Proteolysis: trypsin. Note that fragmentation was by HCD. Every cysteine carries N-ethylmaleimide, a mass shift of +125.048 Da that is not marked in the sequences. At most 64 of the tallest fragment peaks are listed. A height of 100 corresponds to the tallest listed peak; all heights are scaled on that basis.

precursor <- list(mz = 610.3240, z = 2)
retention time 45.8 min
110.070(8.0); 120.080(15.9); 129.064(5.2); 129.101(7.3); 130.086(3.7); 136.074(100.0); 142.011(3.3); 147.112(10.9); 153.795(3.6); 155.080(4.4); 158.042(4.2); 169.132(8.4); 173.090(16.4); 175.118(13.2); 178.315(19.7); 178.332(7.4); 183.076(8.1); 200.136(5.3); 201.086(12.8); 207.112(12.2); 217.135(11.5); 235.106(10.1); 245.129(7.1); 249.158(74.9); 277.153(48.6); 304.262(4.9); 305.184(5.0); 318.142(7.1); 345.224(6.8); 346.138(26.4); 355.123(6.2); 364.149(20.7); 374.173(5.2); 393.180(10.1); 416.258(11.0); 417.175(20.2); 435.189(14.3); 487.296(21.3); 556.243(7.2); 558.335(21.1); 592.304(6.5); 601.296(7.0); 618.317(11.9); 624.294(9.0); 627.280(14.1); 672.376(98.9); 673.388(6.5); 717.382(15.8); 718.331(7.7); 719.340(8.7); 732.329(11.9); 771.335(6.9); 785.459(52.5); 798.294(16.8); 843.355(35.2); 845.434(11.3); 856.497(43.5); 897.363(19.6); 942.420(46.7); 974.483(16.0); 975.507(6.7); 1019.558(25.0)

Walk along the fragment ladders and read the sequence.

The precursor ion at m/z 610.3240 carries charge 2+, so its neutral mass is 1218.633 Da.

y ions, from the C-terminus, starting at water plus a proton (19.018):
y1 175.118: +156.100 = R
y3 345.224: +170.106 = possibly A + V, or G + L/I (order not shown)
y4 416.258: +71.034 = A
y5 487.296: +71.038 = A
y6 558.335: +71.039 = A
y7 672.376: +114.041 = N
y8 785.459: +113.083 = L/I
y9 856.497: +71.038 = A
y10 1019.558: +163.061 = Y
Last y -> MH+ (whole peptide): 200.08 = possibly A + E (order not shown)

Starting from a proton (1.007), the b series reads from the N-terminus:
b2 201.086: +200.079 = possibly A + E (order not shown)
b3 364.149: +163.063 = Y
b4 435.189: +71.040 = A

Result: (200.079 Da)YALNAAA(170.106 Da)R, incomplete where a mass is shown. L stands for leucine or isoleucine, which have the same mass.

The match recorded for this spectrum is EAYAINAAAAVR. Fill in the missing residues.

The gap of 200.079 is EA, calculated 200.080.
The gap of 170.106 is AV, calculated 170.106.
Calculated mass 1218.636 Da; observed 1218.633 Da.

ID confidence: secure, 99%
What each peak is: {"imm(Y)": 136.074, "a2": 173.090, "y1": 175.118, "b2-H2O": 183.076, "b2": 201.086, "internal AY-CO": 207.112, "internal AY": 235.106, "y3": 345.224, "b3-H2O": 346.138, "b3": 364.149, "y4": 416.258, "b4-H2O": 417.175, "b4": 435.189, "y5": 487.296, "y6": 558.335, "y7": 672.376, "y8": 785.459, "y9": 856.497, "y10": 1019.558}